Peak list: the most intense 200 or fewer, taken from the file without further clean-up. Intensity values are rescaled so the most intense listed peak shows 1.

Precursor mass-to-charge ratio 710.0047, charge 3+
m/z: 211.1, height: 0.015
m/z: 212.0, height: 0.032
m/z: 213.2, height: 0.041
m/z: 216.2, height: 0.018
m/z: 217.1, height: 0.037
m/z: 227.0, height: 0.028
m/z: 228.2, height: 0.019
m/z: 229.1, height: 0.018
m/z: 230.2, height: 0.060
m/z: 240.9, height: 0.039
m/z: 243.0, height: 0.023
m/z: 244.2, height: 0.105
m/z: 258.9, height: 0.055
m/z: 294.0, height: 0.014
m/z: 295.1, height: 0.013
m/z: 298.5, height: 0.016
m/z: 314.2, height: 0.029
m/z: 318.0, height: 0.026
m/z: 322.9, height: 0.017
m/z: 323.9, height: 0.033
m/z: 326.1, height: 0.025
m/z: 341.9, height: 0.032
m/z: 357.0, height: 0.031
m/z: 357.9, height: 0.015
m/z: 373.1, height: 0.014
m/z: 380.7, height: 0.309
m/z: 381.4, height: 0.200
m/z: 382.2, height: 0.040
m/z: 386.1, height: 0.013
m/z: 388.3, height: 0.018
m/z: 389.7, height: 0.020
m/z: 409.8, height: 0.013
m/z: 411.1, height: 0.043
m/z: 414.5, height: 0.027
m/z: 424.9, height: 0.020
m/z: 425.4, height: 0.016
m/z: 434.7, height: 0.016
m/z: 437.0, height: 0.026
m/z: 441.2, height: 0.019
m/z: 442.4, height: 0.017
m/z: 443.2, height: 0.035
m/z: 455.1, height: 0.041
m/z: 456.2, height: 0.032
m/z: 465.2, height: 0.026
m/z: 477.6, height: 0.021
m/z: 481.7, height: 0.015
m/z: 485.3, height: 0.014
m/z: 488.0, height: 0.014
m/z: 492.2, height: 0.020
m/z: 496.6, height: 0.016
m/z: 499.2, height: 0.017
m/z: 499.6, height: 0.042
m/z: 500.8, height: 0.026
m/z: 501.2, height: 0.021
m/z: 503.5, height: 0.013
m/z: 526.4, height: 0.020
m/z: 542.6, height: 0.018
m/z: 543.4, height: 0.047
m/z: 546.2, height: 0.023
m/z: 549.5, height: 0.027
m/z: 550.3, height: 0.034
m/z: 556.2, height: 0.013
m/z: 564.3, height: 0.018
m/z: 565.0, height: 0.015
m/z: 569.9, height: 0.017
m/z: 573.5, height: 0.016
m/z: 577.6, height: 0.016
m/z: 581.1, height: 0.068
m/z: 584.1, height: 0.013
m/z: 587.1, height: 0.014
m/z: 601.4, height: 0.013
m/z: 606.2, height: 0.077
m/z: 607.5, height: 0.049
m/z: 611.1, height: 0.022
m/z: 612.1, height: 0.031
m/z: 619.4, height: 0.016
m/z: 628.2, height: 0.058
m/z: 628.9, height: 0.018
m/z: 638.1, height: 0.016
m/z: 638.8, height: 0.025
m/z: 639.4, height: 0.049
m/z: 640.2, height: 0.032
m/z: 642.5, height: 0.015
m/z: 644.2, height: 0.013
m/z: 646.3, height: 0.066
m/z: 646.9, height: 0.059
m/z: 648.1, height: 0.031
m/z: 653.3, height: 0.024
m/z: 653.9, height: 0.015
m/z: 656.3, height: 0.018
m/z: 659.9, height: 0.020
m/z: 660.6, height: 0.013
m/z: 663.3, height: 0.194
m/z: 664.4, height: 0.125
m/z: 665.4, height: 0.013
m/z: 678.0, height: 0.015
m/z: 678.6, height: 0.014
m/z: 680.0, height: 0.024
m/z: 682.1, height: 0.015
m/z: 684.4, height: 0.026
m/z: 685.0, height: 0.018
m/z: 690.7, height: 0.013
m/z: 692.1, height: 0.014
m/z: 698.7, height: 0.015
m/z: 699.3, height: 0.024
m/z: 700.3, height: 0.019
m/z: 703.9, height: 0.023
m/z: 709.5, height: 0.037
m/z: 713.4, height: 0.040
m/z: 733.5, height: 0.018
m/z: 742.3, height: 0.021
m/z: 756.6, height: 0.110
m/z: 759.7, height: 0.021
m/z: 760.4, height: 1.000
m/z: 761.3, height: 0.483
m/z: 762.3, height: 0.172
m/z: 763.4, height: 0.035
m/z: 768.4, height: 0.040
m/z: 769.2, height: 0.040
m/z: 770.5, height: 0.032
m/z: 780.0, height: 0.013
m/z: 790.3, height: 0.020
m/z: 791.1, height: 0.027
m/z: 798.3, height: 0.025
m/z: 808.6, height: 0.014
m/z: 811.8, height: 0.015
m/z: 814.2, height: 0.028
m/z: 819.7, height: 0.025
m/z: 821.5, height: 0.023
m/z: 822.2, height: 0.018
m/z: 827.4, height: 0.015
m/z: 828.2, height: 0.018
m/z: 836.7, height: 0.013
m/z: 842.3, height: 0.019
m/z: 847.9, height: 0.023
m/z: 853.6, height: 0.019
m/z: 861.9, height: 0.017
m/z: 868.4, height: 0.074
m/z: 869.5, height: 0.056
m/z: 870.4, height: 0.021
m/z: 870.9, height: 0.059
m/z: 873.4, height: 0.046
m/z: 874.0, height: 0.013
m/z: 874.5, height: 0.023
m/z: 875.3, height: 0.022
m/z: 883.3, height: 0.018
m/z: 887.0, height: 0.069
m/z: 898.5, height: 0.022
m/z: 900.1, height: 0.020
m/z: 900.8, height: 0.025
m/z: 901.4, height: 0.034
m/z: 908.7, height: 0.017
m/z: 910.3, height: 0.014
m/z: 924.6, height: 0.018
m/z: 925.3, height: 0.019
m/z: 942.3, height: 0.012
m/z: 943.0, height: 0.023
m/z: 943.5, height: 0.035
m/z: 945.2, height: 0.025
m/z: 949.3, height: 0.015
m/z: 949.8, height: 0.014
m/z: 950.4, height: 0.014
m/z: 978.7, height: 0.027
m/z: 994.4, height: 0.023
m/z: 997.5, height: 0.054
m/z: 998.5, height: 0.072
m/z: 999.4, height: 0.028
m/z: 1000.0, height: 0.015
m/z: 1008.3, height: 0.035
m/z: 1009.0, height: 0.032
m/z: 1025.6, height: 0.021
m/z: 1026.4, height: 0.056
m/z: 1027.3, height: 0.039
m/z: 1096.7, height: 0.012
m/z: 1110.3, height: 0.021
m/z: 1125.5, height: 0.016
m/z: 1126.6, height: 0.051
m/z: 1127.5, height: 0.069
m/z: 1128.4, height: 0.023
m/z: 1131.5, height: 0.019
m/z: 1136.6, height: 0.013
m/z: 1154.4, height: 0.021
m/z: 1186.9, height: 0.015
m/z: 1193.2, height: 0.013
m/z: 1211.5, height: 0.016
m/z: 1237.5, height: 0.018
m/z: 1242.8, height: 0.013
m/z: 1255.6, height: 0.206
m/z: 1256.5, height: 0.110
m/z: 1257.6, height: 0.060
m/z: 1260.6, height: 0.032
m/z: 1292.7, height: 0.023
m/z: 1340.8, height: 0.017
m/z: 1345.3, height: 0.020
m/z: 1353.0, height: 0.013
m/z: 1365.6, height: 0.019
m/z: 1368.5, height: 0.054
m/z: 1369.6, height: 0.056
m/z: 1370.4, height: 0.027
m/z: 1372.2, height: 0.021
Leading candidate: TKPTDPEVEEEIPGGGWMR
Reliability: 99%
Mods: none | Formula: C92H142N24O32S | Calculated mass: 2126.9943 Da | Share of listed intensity explained: 35% | Precursor neutral mass: 2126.992 Da | Residues the ladder does not order: T1-K2, T4-V8, W17-R19
Fragment ions:
| m/z | ion |
|---|---|
| 492.2 | y3 |
| 606.2 | y5 |
| 663.3 | y6 |
| 760.4 | y7 |
| 380.7 | y7++ |
| 873.4 | y8 |
| 1260.6 | y11 |
| 901.4 | y16++ |
| 230.2 | b2 |
| 868.4 | b8 |
| 997.5 | b9 |
| 1126.6 | b10 |
| 1255.6 | b11 |
| 742.3 | y7-H2O |
| 213.2 | b2-NH3 |
| 761.3 | y7 13C |
| 1256.5 | b11 13C |

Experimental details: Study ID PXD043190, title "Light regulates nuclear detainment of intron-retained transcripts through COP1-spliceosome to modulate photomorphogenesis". The sample was taken from Arabidopsis thaliana. Sample conditions: genotype: DCS6 overexpression (YFP tag); treatment: immunoprecipitation bait DCS6 (YFP tag). The proteins had been digested by trypsin. The peptide ions were fragmented by HCD; the mass spectrometer was Orbitrap Fusion. Fragments were measured at unit resolution, so match them within 0.5 m/z.